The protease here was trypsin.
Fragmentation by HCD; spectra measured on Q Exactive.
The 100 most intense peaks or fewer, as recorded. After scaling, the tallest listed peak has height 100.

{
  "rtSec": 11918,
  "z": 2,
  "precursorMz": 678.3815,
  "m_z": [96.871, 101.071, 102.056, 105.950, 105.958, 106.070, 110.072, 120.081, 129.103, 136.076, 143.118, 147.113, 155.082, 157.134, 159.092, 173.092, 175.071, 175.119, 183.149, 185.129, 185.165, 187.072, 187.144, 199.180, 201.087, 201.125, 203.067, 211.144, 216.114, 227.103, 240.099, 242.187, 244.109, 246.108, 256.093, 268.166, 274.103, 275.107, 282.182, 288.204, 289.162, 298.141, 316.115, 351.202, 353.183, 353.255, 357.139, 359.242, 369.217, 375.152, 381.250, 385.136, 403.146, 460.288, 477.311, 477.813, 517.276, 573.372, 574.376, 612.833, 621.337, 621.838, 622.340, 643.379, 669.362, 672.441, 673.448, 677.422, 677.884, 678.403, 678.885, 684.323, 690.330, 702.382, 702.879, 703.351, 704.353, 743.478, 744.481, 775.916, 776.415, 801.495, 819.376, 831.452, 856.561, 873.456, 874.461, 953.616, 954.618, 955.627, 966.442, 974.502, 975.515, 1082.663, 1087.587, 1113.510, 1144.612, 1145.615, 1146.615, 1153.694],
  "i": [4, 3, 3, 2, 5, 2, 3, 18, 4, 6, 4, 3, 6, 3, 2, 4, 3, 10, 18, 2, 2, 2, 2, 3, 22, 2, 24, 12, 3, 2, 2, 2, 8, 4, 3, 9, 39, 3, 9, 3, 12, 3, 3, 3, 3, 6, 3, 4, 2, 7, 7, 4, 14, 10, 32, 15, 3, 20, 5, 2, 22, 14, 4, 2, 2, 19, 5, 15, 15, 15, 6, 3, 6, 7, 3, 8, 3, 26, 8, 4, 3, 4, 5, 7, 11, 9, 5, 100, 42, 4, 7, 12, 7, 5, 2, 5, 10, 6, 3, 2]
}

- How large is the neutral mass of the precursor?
  Computed: 1354.748 Da. Method: (m/z − 1.00728) × 2.

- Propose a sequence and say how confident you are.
  1. SDAEPLAVLTALR 0.99

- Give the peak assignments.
  y(1) (175.119), y(2) (288.204), y(3) (359.242), y(4) (460.288), y(5) (573.372), y(6) (672.441), y(7) (743.478), y(8) (856.561), y(9) (953.616), y(9)^2 (477.311), y(10) (1082.663), y(11) (1153.694), b(2) (203.067), b(3) (274.103), b(4) (403.146), b(7) (684.323), b(3)-18 (256.093), b(4)-18 (385.136), a(2) (175.071), a(3) (246.108), a(4) (375.152), int(TA-18) (155.082), int(LA-28) (157.134), int(TA) (173.092), int(PL-28) (183.149), int(LA) (185.129), int(DA) (187.072), int(AE) (201.087), int(PL) (211.144), int(EP) (227.103), int(PLA) (282.182), int(AEP) (298.141), int(DAE) (316.115), int(PLAV) (381.250), imm. E (102.056), b(3) M+1 (275.107), y(9)^2 M+1 (477.813), y(5) M+1 (574.376), y(6) M+1 (673.448), y(7) M+1 (744.481), y(9) M+1 (954.618), y(9) M+2 (955.627)